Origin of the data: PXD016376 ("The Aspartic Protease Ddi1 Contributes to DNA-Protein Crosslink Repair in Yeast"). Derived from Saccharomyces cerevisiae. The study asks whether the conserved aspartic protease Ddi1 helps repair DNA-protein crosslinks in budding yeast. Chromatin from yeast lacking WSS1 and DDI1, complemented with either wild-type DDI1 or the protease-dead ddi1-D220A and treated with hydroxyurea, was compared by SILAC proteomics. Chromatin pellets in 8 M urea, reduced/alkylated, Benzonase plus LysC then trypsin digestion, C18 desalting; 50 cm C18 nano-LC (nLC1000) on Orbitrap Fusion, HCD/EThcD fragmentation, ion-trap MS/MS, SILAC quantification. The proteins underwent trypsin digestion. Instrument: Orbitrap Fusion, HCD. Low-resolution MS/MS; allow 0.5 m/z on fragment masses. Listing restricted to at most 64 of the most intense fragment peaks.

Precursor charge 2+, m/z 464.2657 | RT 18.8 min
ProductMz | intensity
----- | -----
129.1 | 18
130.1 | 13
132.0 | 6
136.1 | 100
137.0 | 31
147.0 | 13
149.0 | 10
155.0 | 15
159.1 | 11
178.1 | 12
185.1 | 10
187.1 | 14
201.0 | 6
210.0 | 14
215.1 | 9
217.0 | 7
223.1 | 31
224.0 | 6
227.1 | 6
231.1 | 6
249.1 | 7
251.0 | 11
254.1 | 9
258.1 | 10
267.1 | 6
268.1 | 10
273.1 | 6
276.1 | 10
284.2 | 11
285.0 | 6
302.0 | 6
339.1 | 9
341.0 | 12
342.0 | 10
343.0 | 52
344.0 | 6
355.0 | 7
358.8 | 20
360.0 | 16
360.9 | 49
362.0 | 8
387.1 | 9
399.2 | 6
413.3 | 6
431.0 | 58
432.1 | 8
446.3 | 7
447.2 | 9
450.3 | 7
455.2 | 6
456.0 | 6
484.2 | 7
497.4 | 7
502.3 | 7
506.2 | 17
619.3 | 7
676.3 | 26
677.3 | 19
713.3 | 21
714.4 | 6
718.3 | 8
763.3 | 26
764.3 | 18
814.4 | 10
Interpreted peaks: y1 155.0, y2 268.1, y4 497.4, y4^2 249.1, y6 713.3, y7 814.4, b2 215.1, b3 302.0, b4 431.0, b3-H2O 284.2, a2 187.1, prec-H2O^2 455.2, b4 M+1 432.1, y6 M+1 714.4
Putative peptide: LTSETQLK[Label:13C(6)15N(2)]
Conf.: high
PTMs: a heavy SILAC label on K8 | Elemental formula: C33[13C]6H70N8[15N]2O15 | Calculated monoisotopic mass: 926.5164 Da | Precursor error: +0.5 ppm | Matched intensity: 21% | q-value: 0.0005 | Protein match: Importin subunit beta-1 (KAP95, Q06142) | Protein's organism: Saccharomyces cerevisiae | Precursor neutral mass: 926.517 Da | Residues the ladder does not order: T5-Q6